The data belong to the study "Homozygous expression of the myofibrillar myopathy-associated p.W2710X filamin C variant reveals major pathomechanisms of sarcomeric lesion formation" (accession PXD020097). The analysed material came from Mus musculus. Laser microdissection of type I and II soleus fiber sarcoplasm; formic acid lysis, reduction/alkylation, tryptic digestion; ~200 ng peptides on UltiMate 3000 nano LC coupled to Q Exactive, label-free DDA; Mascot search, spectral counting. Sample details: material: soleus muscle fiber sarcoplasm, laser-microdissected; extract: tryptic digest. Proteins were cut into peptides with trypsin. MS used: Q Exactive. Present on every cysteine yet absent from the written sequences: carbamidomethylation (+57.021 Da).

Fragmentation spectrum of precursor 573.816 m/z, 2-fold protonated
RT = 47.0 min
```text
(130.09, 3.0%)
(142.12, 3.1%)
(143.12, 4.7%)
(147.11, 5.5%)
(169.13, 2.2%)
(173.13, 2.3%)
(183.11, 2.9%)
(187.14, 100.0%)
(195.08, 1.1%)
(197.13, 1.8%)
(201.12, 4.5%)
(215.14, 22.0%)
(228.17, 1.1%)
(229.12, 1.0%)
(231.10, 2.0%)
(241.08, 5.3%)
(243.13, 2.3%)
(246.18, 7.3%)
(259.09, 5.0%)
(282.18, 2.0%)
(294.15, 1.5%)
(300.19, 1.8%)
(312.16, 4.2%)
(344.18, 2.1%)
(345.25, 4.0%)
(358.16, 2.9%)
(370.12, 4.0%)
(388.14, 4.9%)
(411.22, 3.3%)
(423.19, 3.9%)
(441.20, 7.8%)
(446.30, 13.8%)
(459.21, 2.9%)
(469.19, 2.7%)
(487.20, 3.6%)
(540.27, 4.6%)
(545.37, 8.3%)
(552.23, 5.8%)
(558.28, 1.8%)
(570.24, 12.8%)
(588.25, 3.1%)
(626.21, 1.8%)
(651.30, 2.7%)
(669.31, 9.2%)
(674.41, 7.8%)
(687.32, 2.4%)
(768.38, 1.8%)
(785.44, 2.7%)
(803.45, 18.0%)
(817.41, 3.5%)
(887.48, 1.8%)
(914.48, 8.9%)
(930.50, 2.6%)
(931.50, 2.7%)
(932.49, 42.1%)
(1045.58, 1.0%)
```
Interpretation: TLEEEVTVVK - very high, 99%
Modified residues: none
Molecular formula: C50H87N11O19
Monoisotopic mass: 1145.6180 Da
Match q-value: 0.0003
Source protein: Titin (Ttn, A2ASS6)
Position in protein: 13006-13015
Neutral mass: 1145.617 Da
Peak assignments:
- y1-NH3, 130.09
- y1, 147.11
- int VT-CO, 173.13
- int VT-H2O, 183.11
- a2, 187.14
- b2-H2O, 197.13
- int VT, 201.12
- b2, 215.14
- y2-H2O, 228.17
- int EV, 229.12
- int EE-CO, 231.10
- int EE-H2O, 241.08
- int LE, 243.13
- y2, 246.18
- int EE, 259.09
- int VTV-H2O, 282.18
- int VTV, 300.19
- b3, 344.18
- y3, 345.25
- int EEV, 358.16
- int EEE-H2O, 370.12
- int EEE, 388.14
- y4, 446.30
- int EEVT, 459.21
- int EEEV, 487.20
- y5, 545.37
- y6, 674.41
- y7-H2O, 785.44
- y7, 803.45
- y8-H2O, 914.48
- y8, 932.49
- y9, 1045.58